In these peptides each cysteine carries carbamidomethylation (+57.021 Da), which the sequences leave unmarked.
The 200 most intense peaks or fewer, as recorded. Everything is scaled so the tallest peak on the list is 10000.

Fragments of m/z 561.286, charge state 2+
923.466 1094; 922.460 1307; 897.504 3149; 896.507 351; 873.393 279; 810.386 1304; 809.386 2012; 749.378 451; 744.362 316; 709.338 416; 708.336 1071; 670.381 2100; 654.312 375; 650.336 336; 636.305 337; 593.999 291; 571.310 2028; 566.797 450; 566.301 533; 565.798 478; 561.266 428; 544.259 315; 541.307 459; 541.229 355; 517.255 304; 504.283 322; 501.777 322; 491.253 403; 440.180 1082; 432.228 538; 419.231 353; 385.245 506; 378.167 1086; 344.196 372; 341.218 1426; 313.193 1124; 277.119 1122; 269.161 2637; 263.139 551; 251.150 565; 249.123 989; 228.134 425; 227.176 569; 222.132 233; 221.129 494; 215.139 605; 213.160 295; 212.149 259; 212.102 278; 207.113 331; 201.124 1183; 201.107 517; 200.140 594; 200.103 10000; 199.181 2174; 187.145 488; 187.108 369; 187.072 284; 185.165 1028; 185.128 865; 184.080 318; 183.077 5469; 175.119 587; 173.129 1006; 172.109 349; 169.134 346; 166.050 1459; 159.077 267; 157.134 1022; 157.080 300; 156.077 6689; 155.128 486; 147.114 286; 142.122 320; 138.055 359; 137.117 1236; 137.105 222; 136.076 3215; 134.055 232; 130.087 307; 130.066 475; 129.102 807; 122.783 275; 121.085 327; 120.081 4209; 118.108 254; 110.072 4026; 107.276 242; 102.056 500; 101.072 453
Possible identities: {"AQLTFEYLH": "very high"}
Mods: none; Elemental formula: C53H76N12O15; Monoisotopic mass: 1120.5553 Da; Backbone bonds with an ion: 6 of 8; Organism: Homo sapiens; Measured neutral mass: 1120.557 Da
Identified fragments: 156.08: y1 +H, 269.16: y2 +L, 432.23: y3 +Y, 708.34: y5 +FE, 809.39: y6 +T, 922.46: y7 +L, 200.10: b2 +AQ, 313.19: b3 +L, 251.15: y2-H2O, 517.26: y8-NH3++, 183.08: b2-NH3, 172.11: a2, 187.15: LT-CO internal, 215.14: LT internal, 221.13: TF-CO internal, 249.12: TF internal, 277.12: FE internal, 378.17: TFE internal, 440.18: FEY internal, 491.25: LTFE internal, 541.23: TFEY internal, 101.07: immonium Q, 102.06: immonium E, 110.07: immonium H, 120.08: immonium F, 136.08: immonium Y, 121.09: immonium F isotope, 157.08: y1 isotope, 184.08: b2-NH3 isotope, 201.11: b2 isotope, 709.34: y5 isotope, 810.39: y6 isotope, 923.47: y7 isotope

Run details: The sample was taken from Homo sapiens. Experimental condition: material: formalin-fixed paraffin-embedded tumor tissue; clinical group: diffuse large B-cell lymphoma; mixed: patient tumor and super-SILAC cell line standard; extract: tryptic peptides, strong anion exchange fractionation. The experiment used HCD for fragmentation.